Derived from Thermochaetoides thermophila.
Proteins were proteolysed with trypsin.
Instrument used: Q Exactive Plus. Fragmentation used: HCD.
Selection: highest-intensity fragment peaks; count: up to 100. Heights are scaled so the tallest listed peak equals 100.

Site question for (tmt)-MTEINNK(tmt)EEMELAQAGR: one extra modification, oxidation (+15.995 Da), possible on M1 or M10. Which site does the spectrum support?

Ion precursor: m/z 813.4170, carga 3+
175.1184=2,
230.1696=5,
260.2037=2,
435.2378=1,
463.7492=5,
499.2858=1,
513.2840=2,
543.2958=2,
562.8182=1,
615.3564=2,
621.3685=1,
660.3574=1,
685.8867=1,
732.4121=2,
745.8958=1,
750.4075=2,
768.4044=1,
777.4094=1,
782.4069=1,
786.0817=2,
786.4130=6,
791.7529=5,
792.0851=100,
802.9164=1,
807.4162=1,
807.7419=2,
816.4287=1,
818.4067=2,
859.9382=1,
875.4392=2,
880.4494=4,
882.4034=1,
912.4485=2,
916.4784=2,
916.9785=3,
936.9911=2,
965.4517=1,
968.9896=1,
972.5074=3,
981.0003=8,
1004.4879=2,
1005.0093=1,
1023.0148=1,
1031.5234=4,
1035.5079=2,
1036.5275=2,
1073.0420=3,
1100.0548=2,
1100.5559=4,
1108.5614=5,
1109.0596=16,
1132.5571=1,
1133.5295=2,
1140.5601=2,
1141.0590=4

The site is M1, that is, (tmt)-M(ox)TEINNK(tmt)EEMELAQAGR. M1, not M10, is consistent with y15^2+ at 981.0003, y9 at 1004.4879 and y16^2+ at 1031.5234.

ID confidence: firm, 99%
Matched peaks:
m/z 175.1184: y1
m/z 230.1696: intact tag
m/z 543.2958: b3-64
m/z 615.3564: y6
m/z 745.8958: y11^2+
m/z 782.4069: b9^2+
m/z 792.0851: prec-64^3+
m/z 802.9164: y12^2+
m/z 807.4162: prec-18^3+
m/z 807.7419: prec-17^3+
m/z 859.9382: y13^2+
m/z 875.4392: y8
m/z 912.4485: b11^2+
m/z 916.4784: y14^2+
m/z 916.9785: y14^2+ M+1
m/z 968.9896: b12^2+
m/z 981.0003: y15^2+
m/z 1004.4879: y9
m/z 1023.0148: y16-17^2+
m/z 1031.5234: y16^2+
m/z 1132.5571: b16^2+
m/z 1133.5295: y10